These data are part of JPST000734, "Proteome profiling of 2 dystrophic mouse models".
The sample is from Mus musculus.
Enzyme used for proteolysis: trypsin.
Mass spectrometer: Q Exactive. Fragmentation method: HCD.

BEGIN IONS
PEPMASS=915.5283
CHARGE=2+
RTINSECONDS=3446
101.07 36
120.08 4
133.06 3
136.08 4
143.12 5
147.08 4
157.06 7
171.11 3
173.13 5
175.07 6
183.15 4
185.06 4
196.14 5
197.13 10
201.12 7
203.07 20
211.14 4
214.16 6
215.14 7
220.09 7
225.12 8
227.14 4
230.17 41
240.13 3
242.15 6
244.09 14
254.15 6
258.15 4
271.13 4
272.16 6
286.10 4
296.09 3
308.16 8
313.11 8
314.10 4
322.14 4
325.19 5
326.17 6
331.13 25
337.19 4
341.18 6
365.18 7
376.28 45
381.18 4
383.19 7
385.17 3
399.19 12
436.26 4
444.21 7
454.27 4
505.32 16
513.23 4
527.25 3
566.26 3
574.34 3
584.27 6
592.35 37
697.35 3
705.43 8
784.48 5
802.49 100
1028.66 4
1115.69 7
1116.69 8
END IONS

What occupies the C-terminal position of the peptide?
Lysine (K).

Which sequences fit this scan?
- SDQLTGLSLLPLSEK(tmt): 99%

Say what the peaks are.
101.07 imm Q, 143.12 internal-GL-CO, 171.11 internal-GL, 173.13 internal-LS-CO, 175.07 a2, 183.15 internal-LP-CO, 185.06 b2-H2O, 197.13 internal-LT-H2O, 201.12 internal-LS, 203.07 b2, 211.14 internal-LP, 214.16 internal-QL-CO, 215.14 internal-LT, 230.17 whole tag, 240.13 internal-GLS-H2O, 242.15 internal-QL, 244.09 internal-DQ, 254.15 internal-LTG-H2O, 258.15 internal-GLS, 272.16 internal-LTG, 313.11 b3-H2O, 314.10 b3-NH3, 331.13 b3, 376.28 y1, 444.21 b4, 505.32 y2, 527.25 b5-H2O, 574.34 y3-H2O, 584.27 b6-H2O, 592.35 y3, 697.35 b7-H2O, 705.43 y4, 784.48 y5-H2O, 802.49 y5, 1028.66 y7, 1115.69 y8, 1116.69 y8 isotope

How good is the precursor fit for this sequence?
Expected m/z 915.5247; deviation +3.9 ppm.

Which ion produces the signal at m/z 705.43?
Peak at m/z 705.43, assigned y4: the last 4 residues (LSEK), charge 1+.